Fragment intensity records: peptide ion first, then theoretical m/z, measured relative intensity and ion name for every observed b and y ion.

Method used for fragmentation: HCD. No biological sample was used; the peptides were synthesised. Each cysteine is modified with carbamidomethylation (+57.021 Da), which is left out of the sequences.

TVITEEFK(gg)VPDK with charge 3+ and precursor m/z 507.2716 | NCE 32
147.113 : 12% <y1>
201.123 : 48% <b2>
262.140 : 12% <y2>
314.207 : 5% <b3>
350.703 : 2% <y5^2>
359.193 : 100% <y3>
415.255 : 2% <b4>
424.237 : 4% <y6^2>
458.261 : 36% <y4>
488.759 : 1% <y7^2>
553.280 : 2% <y8^2>
603.804 : 10% <y9^2>
660.346 : 3% <y10^2>
673.340 : 2% <b6>
700.399 : 22% <y5>
820.409 : 1% <b7>
847.467 : 23% <y6>
976.510 : 21% <y7>
1105.552 : 19% <y8>
1206.600 : 13% <y9>

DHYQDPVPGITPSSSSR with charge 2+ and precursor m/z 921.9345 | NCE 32
175.119 : 3% <y1>
253.093 : 79% <b2>
416.156 : 41% <b3>
544.215 : 19% <b4>
612.288 : 1% <b11^2>
620.300 : 17% <y6>
659.242 : 47% <b5>
721.348 : 12% <y7>
756.295 : 5% <b6>
834.432 : 1% <y8>
855.363 : 18% <b7>
864.421 : 1% <y16^2>
891.453 : 5% <y9>
988.506 : 87% <y10>
1087.574 : 4% <y11>
1122.521 : 2% <b10>
1184.627 : 100% <y12>
1299.654 : 15% <y13>
1427.713 : 10% <y14>
1590.776 : 9% <y15>

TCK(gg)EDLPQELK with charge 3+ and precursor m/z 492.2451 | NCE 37
147.113 : 40% <y1>
260.197 : 23% <y2>
262.086 : 16% <b2>
307.679 : 31% <y5^2>
389.239 : 22% <y3>
486.256 : 4% <y8^2>
504.223 : 9% <b3>
517.298 : 19% <y4>
614.351 : 100% <y5>
727.435 : 6% <y6>
748.293 : 11% <b5>
842.462 : 4% <y7>